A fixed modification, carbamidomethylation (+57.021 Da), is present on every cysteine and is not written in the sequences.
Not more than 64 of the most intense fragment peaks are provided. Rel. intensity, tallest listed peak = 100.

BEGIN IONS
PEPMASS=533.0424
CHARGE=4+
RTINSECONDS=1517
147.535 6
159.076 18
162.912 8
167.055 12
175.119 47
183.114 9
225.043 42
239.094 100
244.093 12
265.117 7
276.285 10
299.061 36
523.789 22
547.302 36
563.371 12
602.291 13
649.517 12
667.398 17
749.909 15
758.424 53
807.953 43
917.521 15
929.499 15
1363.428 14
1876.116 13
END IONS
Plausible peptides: {"SAINEVVTREYTVNIHKR": "probable"}
Formula: C92H153N29O29
Theoretical neutral mass: 2128.1389 Da
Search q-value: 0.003
Order not shown by the fragments: S1-A2, N4-E5, V7-V13, N14-K17
Fragment assignments: b2 159.076, y1 175.119, y5 667.398, y12-NH3^2+ 749.909, y12^2+ 758.424, y13^2+ 807.953, y15^2+ 929.499

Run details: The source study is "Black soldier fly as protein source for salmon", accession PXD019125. The specimen is from Salmo salar. Skin mucus soluble protein (20 µg in PBS, pH 8 with ammonium bicarbonate) digested with trypsin overnight; nanoLC (Ultimate 3000) coupled to Q Exactive LC-MS/MS; MaxQuant label-free (MaxLFQ) quantification against salmon proteome. Sample conditions: material: skin mucus; time: 7 weeks of feeding. The enzyme used for digestion was trypsin. Spectra were acquired by HCD fragmentation; the instrument was Q Exactive.